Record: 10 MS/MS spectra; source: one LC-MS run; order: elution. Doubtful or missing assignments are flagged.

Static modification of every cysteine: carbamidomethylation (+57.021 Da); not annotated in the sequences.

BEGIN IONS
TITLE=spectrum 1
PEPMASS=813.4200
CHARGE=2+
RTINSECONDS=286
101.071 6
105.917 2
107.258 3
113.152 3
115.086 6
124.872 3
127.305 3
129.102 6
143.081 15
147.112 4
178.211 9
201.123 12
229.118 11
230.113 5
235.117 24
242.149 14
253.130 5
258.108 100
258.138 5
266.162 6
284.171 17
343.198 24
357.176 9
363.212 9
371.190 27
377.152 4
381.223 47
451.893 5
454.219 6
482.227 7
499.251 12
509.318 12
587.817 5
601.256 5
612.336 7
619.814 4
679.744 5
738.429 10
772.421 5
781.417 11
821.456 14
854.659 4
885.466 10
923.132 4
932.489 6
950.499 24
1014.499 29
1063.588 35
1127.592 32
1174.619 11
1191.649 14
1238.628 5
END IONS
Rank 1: AADLQLEM(ox)TQKPHK
Confidence: very high
Mods: oxidation on M8
Share of listed intensity explained: 86%
Interpreted peaks: Q immonium at 101.071 | a2 at 115.086 | y1-H2O at 129.102 | b2 at 143.081 | y1 at 147.112 | internal DL-CO at 201.123 | internal DL at 229.118 | a3 at 230.113 | internal PH at 235.117 | internal LQ at 242.149 | b3 at 258.108 | y2-H2O at 266.162 | y2 at 284.171 | a4 at 343.198 | internal DLQ at 357.176 | y3-H2O at 363.212 | b4 at 371.190 | internal M(ox)TQ at 377.152 | y3 at 381.223 | b5-NH3 at 482.227 | b5 at 499.251 | y4 at 509.318 | b6 at 612.336 | y10-NH3^2 at 619.814 | y6 at 738.429 | parent-CH4SO^2 at 781.417 | y7-CH4SO at 821.456 | y7 at 885.466 | y8-CH4SO at 950.499 | y8 at 1014.499 | y9-CH4SO at 1063.588 | y9 at 1127.592 | y10-CH4SO at 1191.649 | y10-NH3 at 1238.628

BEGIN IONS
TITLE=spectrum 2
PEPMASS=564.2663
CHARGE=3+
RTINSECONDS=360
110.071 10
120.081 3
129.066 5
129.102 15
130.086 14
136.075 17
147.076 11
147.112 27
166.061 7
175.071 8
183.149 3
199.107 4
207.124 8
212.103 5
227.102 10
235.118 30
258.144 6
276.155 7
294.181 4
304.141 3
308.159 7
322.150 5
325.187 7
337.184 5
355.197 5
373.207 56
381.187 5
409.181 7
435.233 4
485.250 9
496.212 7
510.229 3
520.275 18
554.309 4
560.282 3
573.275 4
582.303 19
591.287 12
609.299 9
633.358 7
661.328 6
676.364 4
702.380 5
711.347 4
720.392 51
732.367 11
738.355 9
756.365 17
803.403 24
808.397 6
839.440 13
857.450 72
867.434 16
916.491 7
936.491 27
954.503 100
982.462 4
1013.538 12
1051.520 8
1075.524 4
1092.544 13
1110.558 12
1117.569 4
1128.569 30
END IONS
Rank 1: YDGTHPCLAAATQTGK
Confidence: low
Interpreted peaks: H immonium at 110.071 | y1-H2O at 129.102 | y1-NH3 at 130.086 | Y immonium at 136.075 | y1 at 147.112 | y7 at 676.364 | y11 at 1117.569
Likely co-fragmented peptide: SSPHSLFPEK/2 at m/z 564.79, with b2 at 175.071 | y2 at 276.155 | y3 at 373.207 | b4 at 409.181 | b5 at 496.212 | y4 at 520.275 | b6 at 609.299 | y5 at 633.358 | y6 at 720.392 | b7 at 756.365 | y7 at 857.450 | y8 at 954.503 | b9 at 982.462

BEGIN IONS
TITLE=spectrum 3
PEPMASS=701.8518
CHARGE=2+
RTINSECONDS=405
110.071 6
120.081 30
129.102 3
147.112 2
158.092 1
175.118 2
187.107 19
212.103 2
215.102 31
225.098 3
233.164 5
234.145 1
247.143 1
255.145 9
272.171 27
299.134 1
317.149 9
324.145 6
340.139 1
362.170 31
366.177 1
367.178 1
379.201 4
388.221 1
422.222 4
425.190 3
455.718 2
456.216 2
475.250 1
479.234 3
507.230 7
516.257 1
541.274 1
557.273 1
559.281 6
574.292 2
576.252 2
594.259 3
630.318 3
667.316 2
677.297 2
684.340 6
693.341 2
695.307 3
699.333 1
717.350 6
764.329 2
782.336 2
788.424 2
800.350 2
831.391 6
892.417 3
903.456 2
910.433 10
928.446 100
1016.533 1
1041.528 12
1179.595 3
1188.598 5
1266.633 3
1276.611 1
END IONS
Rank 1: DVFLPNSAHSTSK
Confidence: very high
Mods: none
Share of listed intensity explained: 72%
Interpreted peaks: H immonium at 110.071 | F immonium at 120.081 | y1-H2O at 129.102 | y1 at 147.112 | a2 at 187.107 | internal PN at 212.103 | b2 at 215.102 | internal HS at 225.098 | y2 at 234.145 | internal VF at 247.143 | internal PNS at 299.134 | b3 at 362.170 | y4 at 422.222 | y9-H2O^2 at 455.718 | y9-NH3^2 at 456.216 | b4 at 475.250 | internal PNSAH at 507.230 | y5-H2O at 541.274 | y5 at 559.281 | internal PNSAHS at 594.259 | y6 at 630.318 | parent-NH3^2 at 693.341 | y7-H2O at 699.333 | y7 at 717.350 | y8 at 831.391 | y9-H2O at 910.433 | y9 at 928.446 | y10 at 1041.528 | y11 at 1188.598

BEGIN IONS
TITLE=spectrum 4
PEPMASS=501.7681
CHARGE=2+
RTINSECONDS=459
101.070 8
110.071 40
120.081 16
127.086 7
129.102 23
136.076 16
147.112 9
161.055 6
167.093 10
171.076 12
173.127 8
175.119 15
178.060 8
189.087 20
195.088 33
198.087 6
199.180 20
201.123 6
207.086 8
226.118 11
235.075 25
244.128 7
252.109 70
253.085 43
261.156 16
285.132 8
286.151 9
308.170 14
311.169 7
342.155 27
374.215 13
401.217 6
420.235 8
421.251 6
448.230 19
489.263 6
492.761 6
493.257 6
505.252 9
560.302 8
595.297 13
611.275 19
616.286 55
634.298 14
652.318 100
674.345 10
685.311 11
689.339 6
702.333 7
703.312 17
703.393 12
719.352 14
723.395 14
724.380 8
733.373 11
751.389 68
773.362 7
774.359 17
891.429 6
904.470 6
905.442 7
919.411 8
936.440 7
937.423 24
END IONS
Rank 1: no peptide assigned

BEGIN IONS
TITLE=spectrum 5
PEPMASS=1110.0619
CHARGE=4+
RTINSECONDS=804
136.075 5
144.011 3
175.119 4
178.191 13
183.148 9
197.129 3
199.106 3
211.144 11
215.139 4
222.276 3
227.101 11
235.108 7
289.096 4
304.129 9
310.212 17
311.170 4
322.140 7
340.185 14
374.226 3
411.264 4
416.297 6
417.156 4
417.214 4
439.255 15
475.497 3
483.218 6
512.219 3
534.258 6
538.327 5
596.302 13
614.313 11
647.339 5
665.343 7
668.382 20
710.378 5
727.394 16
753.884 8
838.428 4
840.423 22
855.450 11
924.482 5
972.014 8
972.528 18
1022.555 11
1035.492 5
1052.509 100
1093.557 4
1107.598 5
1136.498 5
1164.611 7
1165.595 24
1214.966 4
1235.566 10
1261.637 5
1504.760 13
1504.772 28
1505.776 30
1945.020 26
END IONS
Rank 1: not identified

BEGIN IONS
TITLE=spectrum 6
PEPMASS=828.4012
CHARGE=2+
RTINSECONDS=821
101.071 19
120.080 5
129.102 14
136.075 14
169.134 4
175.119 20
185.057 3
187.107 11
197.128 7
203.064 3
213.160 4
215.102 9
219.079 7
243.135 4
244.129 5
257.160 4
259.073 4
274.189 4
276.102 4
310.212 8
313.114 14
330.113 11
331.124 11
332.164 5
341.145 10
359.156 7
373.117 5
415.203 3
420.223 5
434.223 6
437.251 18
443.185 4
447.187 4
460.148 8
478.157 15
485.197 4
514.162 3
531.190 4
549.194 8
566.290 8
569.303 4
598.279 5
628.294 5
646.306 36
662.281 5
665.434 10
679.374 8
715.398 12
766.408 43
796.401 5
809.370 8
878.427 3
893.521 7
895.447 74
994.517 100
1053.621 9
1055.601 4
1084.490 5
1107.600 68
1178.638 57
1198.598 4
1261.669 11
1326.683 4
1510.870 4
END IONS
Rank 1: DSQM(ox)ALVESLEYVR
Confidence: very high
Mods: oxidation on M4
Share of listed intensity explained: 71%
Interpreted peaks: Q immonium at 101.071 | Y immonium at 136.075 | y1 at 175.119 | b2-H2O at 185.057 | b2 at 203.064 | internal LV at 213.160 | internal M(ox)A at 219.079 | internal LE at 243.135 | y2-NH3 at 257.160 | y2 at 274.189 | internal QM(ox) at 276.102 | b3-H2O at 313.114 | b3 at 331.124 | internal M(ox)AL at 332.164 | y3-NH3 at 420.223 | y3 at 437.251 | b4-H2O at 460.148 | b4 at 478.157 | b5-CH4SO at 485.197 | b5-H2O at 531.190 | b5 at 549.194 | y4 at 566.290 | b6-CH4SO at 598.279 | b6 at 662.281 | y5 at 679.374 | y6 at 766.408 | parent-CH4SO^2 at 796.401 | y7-NH3 at 878.427 | y7 at 895.447 | y8 at 994.517 | y9 at 1107.600 | y10 at 1178.638 | y11-CH4SO at 1261.669

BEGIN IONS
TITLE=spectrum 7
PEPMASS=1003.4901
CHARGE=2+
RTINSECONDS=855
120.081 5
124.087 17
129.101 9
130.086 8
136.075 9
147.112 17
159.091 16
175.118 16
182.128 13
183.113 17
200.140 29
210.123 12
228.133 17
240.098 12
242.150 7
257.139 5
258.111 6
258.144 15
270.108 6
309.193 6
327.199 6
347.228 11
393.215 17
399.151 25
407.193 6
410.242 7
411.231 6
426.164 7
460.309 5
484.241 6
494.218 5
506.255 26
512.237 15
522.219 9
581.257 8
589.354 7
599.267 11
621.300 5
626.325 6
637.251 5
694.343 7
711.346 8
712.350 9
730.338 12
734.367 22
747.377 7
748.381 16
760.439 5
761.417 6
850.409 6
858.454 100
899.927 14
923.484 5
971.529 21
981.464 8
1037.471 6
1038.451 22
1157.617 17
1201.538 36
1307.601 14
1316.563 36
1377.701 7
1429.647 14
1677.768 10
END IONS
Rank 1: no confident match

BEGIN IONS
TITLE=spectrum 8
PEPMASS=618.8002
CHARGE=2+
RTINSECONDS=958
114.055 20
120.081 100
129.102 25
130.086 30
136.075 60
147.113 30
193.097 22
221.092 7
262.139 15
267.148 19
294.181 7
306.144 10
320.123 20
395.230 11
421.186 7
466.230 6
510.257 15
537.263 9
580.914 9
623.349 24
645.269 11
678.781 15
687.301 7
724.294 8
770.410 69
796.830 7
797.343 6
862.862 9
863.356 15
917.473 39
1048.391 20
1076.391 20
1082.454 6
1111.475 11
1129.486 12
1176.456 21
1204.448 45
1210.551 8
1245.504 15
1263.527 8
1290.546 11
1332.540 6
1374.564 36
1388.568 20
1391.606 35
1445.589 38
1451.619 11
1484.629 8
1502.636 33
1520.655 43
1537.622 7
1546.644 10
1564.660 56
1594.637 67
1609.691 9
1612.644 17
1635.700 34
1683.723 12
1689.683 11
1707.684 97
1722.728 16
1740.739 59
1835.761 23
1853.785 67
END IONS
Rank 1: no peptide assigned

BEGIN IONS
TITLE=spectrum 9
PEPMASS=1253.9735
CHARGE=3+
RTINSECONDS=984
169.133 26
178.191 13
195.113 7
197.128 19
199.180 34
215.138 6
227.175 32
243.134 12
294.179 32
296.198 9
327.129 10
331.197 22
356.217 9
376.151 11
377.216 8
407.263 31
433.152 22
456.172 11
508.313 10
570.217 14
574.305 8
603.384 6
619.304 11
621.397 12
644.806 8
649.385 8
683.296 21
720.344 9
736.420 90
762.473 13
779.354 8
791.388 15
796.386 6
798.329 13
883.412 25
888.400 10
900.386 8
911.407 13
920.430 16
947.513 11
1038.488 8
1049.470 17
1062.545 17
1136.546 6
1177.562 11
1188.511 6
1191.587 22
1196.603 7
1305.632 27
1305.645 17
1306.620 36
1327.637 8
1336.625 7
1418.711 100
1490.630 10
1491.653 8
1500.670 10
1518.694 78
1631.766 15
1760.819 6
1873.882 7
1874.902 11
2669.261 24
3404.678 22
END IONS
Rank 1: LLEPPVLTLDPNDENLILEIPDEKEEATSNSPSK
Confidence: very high
Mods: none
Share of listed intensity explained: 48%
Interpreted peaks: a2 at 199.180 | b2 at 227.175 | internal PPV at 294.179 | internal DPN at 327.129 | y3 at 331.197 | b3 at 356.217 | internal PPVL at 407.263 | internal PNDE at 456.172 | internal PPVLT at 508.313 | internal PNDEN at 570.217 | y6 at 619.304 | a6 at 621.397 | y12-H2O^2 at 644.806 | b6 at 649.385 | internal PNDENL at 683.296 | y7 at 720.344 | b7 at 762.473 | y8 at 791.388 | y9 at 920.430 | y10 at 1049.470 | y11 at 1177.562 | y12 at 1306.620 | y14-H2O at 1500.670 | y14 at 1518.694 | y15 at 1631.766 | y16 at 1760.819 | y17 at 1873.882 | y24 at 2669.261 | y31 at 3404.678

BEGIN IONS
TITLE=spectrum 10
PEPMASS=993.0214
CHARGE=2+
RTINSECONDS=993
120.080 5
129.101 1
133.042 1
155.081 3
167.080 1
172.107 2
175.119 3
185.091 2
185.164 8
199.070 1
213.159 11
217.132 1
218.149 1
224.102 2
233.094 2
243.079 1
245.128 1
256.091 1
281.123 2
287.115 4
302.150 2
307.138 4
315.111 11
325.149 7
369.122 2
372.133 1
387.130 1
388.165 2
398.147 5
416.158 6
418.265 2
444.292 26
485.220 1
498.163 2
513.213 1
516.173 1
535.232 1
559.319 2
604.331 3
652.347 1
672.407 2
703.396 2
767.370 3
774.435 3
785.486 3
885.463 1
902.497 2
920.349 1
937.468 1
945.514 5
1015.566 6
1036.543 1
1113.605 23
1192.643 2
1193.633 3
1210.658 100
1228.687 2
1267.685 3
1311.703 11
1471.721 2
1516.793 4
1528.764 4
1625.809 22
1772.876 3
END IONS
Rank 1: VLFPGCTPPACLLDGLVR
Confidence: very high
Mods: only the fixed ones
Share of listed intensity explained: 75%
Interpreted peaks: F immonium at 120.080 | C(cam) immonium at 133.042 | internal PG at 155.081 | y1 at 175.119 | a2 at 185.164 | b2 at 213.159 | internal FP-CO at 217.132 | internal FP at 245.128 | internal FPG at 302.150 | internal PGC at 315.111 | internal PGCT at 416.158 | y4 at 444.292 | internal PGCTP at 513.213 | y5 at 559.319 | internal PPACLL at 652.347 | y6 at 672.407 | y7 at 785.486 | y8 at 945.514 | y10 at 1113.605 | y11-H2O at 1192.643 | y11-NH3 at 1193.633 | y11 at 1210.658 | y12 at 1311.703 | y14 at 1528.764 | y15 at 1625.809 | y16 at 1772.876
Likely co-fragmented peptide: EMGSEVSEDSEEKDVVNVLQAVGESLAK/3 at m/z 993.48, with y2 at 218.149 | y4 at 418.265 | y6 at 604.331 | y7 at 703.396 | y8 at 774.435 | y9 at 902.497 | y12 at 1228.687

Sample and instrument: Enzyme: trypsin. Spectra from Orbitrap Fusion Lumos.